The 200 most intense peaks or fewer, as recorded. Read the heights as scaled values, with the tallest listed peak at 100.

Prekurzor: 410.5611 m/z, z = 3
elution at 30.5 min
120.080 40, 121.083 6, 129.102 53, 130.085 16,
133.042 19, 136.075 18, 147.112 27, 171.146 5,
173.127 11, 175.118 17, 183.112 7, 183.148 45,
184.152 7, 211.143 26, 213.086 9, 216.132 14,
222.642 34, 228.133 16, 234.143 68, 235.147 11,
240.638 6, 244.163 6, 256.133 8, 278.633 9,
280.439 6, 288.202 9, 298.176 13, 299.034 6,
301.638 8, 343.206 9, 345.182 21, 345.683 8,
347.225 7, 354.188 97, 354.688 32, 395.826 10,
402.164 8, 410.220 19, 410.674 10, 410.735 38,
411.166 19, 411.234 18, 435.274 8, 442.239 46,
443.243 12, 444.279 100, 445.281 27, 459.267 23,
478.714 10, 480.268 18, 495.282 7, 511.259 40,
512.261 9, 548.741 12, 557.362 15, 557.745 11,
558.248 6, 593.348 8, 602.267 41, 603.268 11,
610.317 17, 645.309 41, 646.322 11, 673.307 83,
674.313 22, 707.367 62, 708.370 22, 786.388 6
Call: RGLDC(+57.02)ALPISK [99%]
Mods: carbamidomethylation on C5
Formula: C52H92N16O16S
Theoretical neutral mass: 1228.6598 Da
Mass error: +1.4 ppm
Bonds covered: 7 of 10
From protein: Delta-like protein (dsl-3, Q95Y10)
Residues: 159-169
Organism: Caenorhabditis elegans
Measured neutral mass: 1228.661 Da
Order not fixed by the main ion series: R1-D4
Fragment annotation: 129.10 y1-H2O, 130.09 y1-NH3, 133.04 imm C(cam), 147.11 y1, 216.13 y2-H2O, 222.64 y4(2+), 234.14 y2, 235.15 y2 iso1, 298.18 int PIS, 301.64 b5(2+), 347.23 y3, 442.24 b4, 443.24 b4 iso1, 444.28 y4, 445.28 y4 iso1, 557.36 y5, 602.27 b5, 603.27 b5 iso1, 645.31 a6, 673.31 b6, 674.31 b6 iso1, 786.39 b7

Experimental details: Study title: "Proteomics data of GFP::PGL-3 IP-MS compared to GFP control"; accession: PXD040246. The sample derives from Caenorhabditis elegans. Sample details: material: embryos; treatment: heat stress (26 °C); extract: GFP-Trap immunoprecipitation. The digestion used trypsin. Acquisition: HCD on Orbitrap Exploris 480.